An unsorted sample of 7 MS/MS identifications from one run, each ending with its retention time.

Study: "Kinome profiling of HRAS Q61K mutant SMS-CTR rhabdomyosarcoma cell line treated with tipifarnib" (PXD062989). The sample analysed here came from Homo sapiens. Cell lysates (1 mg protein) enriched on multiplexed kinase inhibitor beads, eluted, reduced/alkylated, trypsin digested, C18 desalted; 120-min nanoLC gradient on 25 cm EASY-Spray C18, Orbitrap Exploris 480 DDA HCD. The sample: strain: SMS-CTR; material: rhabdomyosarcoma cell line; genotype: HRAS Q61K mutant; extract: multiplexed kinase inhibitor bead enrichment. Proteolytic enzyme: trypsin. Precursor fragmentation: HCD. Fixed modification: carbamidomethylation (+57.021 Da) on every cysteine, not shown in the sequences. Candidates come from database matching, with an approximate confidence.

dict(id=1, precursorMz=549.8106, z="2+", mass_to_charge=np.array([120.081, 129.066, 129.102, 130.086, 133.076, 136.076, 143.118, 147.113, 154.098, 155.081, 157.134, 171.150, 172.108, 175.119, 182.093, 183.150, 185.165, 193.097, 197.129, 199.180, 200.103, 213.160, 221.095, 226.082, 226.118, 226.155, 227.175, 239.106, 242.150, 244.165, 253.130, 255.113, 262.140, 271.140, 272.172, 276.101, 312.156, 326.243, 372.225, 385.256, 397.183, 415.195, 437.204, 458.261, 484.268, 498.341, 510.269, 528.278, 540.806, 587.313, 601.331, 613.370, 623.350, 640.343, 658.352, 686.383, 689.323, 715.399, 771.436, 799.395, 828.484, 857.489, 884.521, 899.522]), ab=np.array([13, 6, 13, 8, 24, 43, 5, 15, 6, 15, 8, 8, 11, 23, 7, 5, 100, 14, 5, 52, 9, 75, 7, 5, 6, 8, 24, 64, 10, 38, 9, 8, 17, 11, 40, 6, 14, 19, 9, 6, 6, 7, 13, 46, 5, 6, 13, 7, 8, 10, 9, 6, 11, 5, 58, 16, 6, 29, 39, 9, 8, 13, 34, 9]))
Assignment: QAALGSLPVDK
Assignment confidence: very high
Other contenders: none found
Assigned peaks:
- y1-H2O, 129.102
- y1-NH3, 130.086
- y1, 147.113
- a2, 172.108
- b2-H2O, 182.093
- b2, 200.103
- b3-H2O, 253.130
- y2, 262.140
- b3, 271.140
- y4, 458.261
- b6-H2O, 510.269
- b6, 528.278
- p-H2O^2, 540.806
- b7-H2O, 623.350
- y7, 715.399
- y8, 828.484
- y9, 899.522
Eluted at 34.6 min

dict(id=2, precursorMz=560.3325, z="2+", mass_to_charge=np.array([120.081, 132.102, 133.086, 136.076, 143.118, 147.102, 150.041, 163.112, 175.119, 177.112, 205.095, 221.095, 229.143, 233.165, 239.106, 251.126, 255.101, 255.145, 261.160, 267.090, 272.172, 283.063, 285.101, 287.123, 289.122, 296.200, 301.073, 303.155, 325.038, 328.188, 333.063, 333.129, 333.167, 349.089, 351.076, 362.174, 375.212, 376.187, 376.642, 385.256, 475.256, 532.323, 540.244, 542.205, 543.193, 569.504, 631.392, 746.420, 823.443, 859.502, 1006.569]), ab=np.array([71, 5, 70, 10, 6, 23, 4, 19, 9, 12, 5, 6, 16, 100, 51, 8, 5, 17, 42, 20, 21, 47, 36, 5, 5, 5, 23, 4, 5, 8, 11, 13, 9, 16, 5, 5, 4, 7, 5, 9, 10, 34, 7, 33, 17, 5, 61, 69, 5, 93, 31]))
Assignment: IFLDVFLPR
Assignment confidence: very high
Other contenders: none found
Assigned peaks:
- immonium F, 120.081
- y1, 175.119
- a2, 233.165
- y2-NH3, 255.145
- b2, 261.160
- y2, 272.172
- internal LDV, 328.188
- internal DVF, 362.174
- internal FLD, 376.187
- y3, 385.256
- internal FLDV, 475.256
- y4, 532.323
- y5, 631.392
- y6, 746.420
- y7, 859.502
- y8, 1006.569
Eluted at 114.0 min

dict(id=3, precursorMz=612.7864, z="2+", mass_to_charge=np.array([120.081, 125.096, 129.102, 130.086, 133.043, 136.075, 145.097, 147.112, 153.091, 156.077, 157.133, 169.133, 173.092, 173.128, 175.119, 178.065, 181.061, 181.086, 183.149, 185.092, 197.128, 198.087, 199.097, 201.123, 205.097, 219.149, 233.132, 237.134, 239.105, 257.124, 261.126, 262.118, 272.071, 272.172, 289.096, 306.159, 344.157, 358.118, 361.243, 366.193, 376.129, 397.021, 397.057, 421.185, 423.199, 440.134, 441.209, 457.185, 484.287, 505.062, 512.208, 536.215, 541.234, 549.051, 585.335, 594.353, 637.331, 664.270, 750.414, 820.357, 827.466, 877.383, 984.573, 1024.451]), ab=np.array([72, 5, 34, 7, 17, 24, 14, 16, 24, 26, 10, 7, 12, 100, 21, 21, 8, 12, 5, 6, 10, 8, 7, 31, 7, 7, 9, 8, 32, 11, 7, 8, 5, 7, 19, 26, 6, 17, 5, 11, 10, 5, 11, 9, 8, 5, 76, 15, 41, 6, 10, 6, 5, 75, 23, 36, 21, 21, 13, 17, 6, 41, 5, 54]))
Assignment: TVFGGVQDDMR
Assignment confidence: very high
Other contenders: none found
Assigned peaks:
- immonium F, 120.081
- a2, 173.128
- y1, 175.119
- b2, 201.123
- internal FGG, 262.118
- y2, 306.159
- y3, 421.185
- y4, 536.215
- y5, 664.270
- y7, 820.357
- y8, 877.383
- y9, 1024.451
Eluted at 39.1 min

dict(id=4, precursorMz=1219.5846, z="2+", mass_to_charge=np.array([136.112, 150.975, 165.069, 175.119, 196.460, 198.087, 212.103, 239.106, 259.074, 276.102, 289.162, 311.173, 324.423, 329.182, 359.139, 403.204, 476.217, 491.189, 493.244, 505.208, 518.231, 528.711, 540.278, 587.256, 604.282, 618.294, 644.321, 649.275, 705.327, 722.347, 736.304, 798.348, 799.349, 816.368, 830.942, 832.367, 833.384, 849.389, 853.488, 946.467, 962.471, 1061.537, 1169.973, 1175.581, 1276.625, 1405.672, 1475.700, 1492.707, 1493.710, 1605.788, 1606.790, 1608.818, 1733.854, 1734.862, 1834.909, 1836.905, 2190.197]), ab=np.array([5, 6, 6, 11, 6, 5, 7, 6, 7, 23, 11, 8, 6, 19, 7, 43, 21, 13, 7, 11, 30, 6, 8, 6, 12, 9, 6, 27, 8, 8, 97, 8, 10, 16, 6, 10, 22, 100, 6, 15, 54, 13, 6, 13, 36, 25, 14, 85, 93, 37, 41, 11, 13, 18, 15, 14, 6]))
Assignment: LSQM(ox)QTQISETNVILSMDNNR
Assignment confidence: very high
Other contenders: none found
Assigned peaks:
- y1, 175.119
- internal QM(ox), 276.102
- y2, 289.162
- b3-H2O, 311.173
- b3, 329.182
- y3, 403.204
- b4, 476.217
- internal SQM(ox)Q, 491.189
- internal QM(ox)QT, 505.208
- y4, 518.231
- b5-CH4SO, 540.278
- b5-NH3, 587.256
- b5, 604.282
- y5, 649.275
- b6, 705.327
- y6, 736.304
- y7-NH3, 832.367
- b7, 833.384
- y7, 849.389
- b8, 946.467
- y8, 962.471
- y9, 1061.537
- y10, 1175.581
- y11, 1276.625
- y12, 1405.672
- y13, 1492.707
- y13+i, 1493.710
- y14, 1605.788
- y14+i, 1606.790
- y15, 1733.854
- y15+i, 1734.862
- y16, 1834.909
Eluted at 74.2 min

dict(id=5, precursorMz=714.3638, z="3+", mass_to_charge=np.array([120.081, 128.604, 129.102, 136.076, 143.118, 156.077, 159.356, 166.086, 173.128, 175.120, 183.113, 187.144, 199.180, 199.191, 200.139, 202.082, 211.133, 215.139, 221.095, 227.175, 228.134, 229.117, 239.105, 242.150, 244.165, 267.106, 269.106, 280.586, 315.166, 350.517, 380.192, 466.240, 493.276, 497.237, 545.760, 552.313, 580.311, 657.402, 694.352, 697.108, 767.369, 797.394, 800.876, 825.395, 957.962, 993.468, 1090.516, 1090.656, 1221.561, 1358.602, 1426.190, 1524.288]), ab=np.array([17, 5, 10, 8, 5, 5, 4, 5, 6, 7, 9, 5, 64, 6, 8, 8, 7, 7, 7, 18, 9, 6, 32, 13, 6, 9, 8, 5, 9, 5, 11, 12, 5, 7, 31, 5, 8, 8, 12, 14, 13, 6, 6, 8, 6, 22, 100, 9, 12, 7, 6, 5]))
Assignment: LLNSIIEHMPPESVDQYR
Assignment confidence: very high
Other contenders: none found
Assigned peaks:
- immonium Y, 136.076
- y1, 175.120
- a2, 199.180
- internal LN-CO, 200.139
- internal NS, 202.082
- b2, 227.175
- internal LN, 228.134
- internal EH, 267.106
- internal HM, 269.106
- internal LNS, 315.166
- internal IEH, 380.192
- y3, 466.240
- internal IIEH, 493.276
- y8^2, 497.237
- y9^2, 545.760
- y6, 767.369
- y13^2, 800.876
- y16^2, 957.962
- y8, 993.468
- y9, 1090.516
- y10, 1221.561
- y11, 1358.602
Eluted at 79.8 min

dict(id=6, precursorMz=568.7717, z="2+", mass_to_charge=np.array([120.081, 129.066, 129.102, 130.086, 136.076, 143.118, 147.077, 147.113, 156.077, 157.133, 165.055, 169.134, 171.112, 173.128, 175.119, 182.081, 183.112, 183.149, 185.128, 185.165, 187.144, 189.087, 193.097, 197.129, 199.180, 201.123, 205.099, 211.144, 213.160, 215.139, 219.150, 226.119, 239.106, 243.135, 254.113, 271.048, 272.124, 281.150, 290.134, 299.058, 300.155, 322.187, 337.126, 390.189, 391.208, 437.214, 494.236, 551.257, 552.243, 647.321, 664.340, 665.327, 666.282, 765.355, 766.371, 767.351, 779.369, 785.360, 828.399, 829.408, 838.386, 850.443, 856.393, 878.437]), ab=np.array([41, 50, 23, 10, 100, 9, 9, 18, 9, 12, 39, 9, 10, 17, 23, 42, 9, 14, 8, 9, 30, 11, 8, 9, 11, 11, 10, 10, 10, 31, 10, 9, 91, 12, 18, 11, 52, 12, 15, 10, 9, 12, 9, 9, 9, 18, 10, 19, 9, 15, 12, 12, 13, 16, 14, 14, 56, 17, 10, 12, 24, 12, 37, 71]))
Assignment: EIGHGSFGAVY
Assignment confidence: very high
Other contenders: none found
Assigned peaks:
- immonium F, 120.081
- immonium Y, 136.076
- y1, 182.081
- a2, 215.139
- b2, 243.135
- y2, 281.150
- b3, 300.155
- b4, 437.214
- b5, 494.236
- b8-H2O, 767.351
- b8, 785.360
- a9, 828.399
- b9-H2O, 838.386
- b9, 856.393
Eluted at 43.2 min

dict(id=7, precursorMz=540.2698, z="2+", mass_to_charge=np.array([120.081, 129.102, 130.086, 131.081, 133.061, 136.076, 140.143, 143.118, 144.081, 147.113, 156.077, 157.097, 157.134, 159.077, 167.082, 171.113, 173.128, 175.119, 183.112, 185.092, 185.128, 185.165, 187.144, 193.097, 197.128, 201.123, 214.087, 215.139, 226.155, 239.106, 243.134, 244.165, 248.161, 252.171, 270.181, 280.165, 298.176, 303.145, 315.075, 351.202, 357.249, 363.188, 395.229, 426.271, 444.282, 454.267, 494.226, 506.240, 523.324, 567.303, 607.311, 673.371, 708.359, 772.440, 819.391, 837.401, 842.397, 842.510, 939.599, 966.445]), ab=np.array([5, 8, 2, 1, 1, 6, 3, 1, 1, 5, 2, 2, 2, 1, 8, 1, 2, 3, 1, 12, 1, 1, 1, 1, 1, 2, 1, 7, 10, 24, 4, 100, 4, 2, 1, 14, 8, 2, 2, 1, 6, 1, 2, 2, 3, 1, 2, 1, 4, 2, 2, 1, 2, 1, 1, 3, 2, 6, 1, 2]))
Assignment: LEETLMDTK
Assignment confidence: very high
Other contenders: none found
Assigned peaks:
- y1-H2O, 129.102
- y1-NH3, 130.086
- y1, 147.113
- a2, 215.139
- y4-NH3^2, 239.106
- b2, 243.134
- y2, 248.161
- y3, 363.188
- y4, 494.226
- y5, 607.311
- y6, 708.359
- y7-H2O, 819.391
- y7, 837.401
- y8, 966.445
Eluted at 29.7 min